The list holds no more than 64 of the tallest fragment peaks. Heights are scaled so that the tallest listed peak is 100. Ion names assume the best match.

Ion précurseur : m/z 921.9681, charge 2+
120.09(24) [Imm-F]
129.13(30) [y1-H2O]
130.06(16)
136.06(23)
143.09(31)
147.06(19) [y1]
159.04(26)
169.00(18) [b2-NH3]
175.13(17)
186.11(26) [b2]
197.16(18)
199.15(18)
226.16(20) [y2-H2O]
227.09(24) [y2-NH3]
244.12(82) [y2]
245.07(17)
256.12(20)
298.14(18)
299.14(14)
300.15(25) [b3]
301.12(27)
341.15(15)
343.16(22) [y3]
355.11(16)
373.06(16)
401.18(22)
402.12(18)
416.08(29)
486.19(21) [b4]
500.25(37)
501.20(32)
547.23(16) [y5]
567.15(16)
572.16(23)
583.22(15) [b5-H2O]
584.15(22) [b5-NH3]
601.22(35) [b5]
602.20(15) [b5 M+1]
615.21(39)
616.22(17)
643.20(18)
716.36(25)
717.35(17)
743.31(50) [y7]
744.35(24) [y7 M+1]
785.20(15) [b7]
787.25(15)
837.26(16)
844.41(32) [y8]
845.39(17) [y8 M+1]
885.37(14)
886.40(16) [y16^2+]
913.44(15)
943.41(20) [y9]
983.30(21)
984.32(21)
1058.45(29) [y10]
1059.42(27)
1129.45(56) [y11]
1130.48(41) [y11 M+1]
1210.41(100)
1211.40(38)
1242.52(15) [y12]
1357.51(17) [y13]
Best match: ANNE[Carbamidomethyl]DIADVTPVGFVPK (70%)
Precursor neutral mass: 1841.922 Da

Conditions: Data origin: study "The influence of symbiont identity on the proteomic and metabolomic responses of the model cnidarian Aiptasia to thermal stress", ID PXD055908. Organism(s): Exaiptasia diaphana. Sample conditions: material: host tissue fraction (symbionts removed). Digestion protease: trypsin. Fragmentation by HCD; spectra measured on Orbitrap Fusion Lumos. MS2 resolution: low (0.5 m/z tolerance).